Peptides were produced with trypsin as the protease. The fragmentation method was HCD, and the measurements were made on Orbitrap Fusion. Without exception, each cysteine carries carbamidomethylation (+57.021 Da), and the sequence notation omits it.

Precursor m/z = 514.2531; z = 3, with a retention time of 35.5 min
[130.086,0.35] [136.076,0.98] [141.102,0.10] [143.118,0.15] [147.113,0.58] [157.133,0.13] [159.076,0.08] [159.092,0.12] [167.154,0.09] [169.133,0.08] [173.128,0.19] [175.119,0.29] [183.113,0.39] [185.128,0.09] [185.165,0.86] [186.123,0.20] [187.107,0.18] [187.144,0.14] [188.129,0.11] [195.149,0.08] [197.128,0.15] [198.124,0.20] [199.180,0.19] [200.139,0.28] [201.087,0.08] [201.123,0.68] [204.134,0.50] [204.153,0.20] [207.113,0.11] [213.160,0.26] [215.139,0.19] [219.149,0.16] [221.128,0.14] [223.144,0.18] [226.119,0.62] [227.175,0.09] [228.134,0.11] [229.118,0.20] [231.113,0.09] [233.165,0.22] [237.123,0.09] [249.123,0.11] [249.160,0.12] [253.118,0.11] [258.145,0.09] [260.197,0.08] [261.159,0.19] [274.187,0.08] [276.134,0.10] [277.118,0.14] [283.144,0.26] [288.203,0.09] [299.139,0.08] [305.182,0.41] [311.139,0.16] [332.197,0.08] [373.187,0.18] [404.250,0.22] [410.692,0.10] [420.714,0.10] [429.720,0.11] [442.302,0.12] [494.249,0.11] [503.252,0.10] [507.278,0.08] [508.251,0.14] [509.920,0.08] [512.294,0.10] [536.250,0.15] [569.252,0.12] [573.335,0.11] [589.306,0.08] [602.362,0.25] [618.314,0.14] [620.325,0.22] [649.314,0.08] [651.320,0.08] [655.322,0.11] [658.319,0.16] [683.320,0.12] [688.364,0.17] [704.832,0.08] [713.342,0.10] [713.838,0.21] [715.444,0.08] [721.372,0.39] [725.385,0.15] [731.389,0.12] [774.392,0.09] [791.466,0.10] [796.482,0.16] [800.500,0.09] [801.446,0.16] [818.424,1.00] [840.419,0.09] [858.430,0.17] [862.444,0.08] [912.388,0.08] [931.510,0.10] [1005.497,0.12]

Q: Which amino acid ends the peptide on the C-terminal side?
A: It is lysine (K).

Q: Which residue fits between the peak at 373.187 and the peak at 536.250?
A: The peaks are 163.063 apart, matching tyrosine (Y) with residue mass 163.063.

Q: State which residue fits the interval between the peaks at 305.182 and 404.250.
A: The residue matching the gap of 99.068 is valine (V), residue mass 99.068.

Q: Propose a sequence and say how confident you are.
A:
1. PQFYFHTTDVTGK 99%

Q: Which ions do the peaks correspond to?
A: 147.113 [y1], 204.134 [y2], 305.182 [y3], 404.250 [y4], 620.325 [y6], 721.372 [y7], 858.430 [y8], 429.720 [y8^2+], 1005.497 [y9], 503.252 [y9^2+], 658.319 [y11^2+], 226.119 [b2], 373.187 [b3], 536.250 [b4], 683.320 [b5], 410.692 [b6^2+], 569.252 [b9^2+], 130.086 [y1-NH3], 186.123 [y2-H2O], 187.107 [y2-NH3], 840.419 [y8-H2O], 420.714 [y8-H2O^2+], 494.249 [y9-H2O^2+], 649.314 [y11-H2O^2+], 713.342 [y12-H2O^2+], 713.838 [y12-NH3^2+], 198.124 [a2], 655.322 [a5], 508.251 [precursor-H2O^3+], 258.145 [internal VTG], 136.076 [imm. Y]

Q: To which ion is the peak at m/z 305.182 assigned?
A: m/z 305.182 is y3: the last 3 residues (TGK), charge 1+.

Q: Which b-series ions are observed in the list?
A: b2, b3, b4, b5, b6 and b9.

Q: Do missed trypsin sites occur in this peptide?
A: None.

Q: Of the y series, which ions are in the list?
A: y1, y2, y3, y4, y6, y7, y8, y9 and y11.